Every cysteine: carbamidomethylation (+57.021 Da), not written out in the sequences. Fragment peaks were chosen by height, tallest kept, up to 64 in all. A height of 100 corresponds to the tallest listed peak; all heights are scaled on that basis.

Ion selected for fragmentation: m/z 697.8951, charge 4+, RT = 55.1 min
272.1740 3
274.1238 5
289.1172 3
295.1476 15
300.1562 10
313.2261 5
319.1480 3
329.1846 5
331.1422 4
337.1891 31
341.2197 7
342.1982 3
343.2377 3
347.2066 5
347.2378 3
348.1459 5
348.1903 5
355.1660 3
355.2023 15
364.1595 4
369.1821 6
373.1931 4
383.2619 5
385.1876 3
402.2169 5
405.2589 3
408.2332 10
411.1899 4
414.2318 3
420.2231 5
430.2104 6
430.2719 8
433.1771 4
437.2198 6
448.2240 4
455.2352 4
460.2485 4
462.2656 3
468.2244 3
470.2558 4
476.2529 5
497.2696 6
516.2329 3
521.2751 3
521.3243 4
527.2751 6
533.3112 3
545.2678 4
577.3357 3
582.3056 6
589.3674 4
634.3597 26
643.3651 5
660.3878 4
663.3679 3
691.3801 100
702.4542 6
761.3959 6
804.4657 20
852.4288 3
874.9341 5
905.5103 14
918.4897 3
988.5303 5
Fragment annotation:
343.2377 y3 +VPK
430.2719 y4 +S
577.3357 y5 +F
634.3597 y6 +G
691.3801 y7 +G
804.4657 y8 +L
905.5103 y9 +T
337.1891 y7-H2O++
329.1846 int(TLGG)
355.2023 int(PGVT)
Peptide call: LHPPAPLLLPHEVSEPGVTLGGFSVPK
Reliability: probable
PTMs: none
Chemical formula: C131H206N32O35
Precursor error: +6.8 ppm
Explained intensity: 47%
Bonds covered: 7 of 26
From protein: Predicted protein (F2DHY4)
Location: 402-428
Neutral mass: 2787.551 Da

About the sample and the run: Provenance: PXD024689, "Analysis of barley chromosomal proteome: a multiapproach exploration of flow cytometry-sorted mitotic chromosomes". Source organism: Hordeum vulgare. The study characterises the proteome of barley mitotic metaphase chromosomes purified by flow cytometric sorting, testing several nuclease-assisted protein extraction and peptide fractionation protocols. Enrichment of chromosomal proteins was assessed against the original root-tip homogenate and the chromosome-depleted fraction. Sample conditions: strain: Morex. The protein sample was treated with trypsin for digestion. The mass spectrometer used for acquisition was maXis.